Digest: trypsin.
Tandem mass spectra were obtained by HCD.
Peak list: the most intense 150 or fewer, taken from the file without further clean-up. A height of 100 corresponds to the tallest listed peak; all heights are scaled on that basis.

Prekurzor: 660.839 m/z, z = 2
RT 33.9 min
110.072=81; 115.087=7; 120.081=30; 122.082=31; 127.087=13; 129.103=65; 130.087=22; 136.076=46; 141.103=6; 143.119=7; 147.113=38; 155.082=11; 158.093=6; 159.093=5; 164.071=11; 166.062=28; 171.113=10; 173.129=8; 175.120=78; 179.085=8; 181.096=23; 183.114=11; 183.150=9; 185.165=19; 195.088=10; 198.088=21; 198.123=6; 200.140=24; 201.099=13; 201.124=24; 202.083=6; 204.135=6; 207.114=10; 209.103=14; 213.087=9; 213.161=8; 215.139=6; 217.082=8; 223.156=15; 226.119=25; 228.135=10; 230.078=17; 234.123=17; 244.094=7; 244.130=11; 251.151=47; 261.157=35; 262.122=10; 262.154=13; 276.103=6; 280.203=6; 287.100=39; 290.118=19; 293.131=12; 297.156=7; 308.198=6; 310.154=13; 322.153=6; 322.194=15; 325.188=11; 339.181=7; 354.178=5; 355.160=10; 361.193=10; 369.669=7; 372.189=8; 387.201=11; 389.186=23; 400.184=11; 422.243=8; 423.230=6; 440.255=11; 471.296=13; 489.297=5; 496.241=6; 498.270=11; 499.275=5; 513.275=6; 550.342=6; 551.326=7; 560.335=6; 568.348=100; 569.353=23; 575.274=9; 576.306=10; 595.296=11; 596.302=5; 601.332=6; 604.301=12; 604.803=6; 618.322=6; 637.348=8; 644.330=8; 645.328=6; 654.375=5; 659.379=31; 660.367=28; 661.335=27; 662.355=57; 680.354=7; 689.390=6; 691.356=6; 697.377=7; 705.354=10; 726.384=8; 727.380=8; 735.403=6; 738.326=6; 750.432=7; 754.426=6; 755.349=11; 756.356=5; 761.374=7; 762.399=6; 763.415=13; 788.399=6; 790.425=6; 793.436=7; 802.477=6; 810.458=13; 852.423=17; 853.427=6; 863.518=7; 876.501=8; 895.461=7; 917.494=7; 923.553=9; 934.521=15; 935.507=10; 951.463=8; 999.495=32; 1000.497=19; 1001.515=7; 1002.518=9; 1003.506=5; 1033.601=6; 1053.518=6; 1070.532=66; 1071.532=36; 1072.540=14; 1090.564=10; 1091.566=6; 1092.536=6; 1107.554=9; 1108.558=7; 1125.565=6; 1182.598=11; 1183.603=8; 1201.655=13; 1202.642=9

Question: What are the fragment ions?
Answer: 175.120 -> y1+ +R; 262.154 -> y2+ +S; 618.322 -> y5+ +NLE; 705.354 -> y6+ +S; 852.423 -> y7+ +F; 999.495 -> y8+ +F; 1070.532 -> y9+ +A; 604.301 -> y10++ +H; 251.151 -> b2+ +IH; 158.093 -> y1-NH3+; 595.296 -> y10-H2O++; 223.156 -> a2+; 110.072 -> H immonium; 120.081 -> F immonium; 604.803 -> y10++ iso1; 853.427 -> y7+ iso1; 1000.497 -> y8+ iso1; 1071.532 -> y9+ iso1; 1072.540 -> y9+ iso2

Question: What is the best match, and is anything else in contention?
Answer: IHAFFSNLESR
Match confidence: 99%

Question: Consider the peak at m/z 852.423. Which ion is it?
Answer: That's y7+ at m/z 852.423, in other words the last 7 residues (FSNLESR), charge 1+.

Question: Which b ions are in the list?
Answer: b2.

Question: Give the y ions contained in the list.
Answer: y1, y2, y5, y6, y7, y8, y9 and y10.

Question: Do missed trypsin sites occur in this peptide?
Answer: None.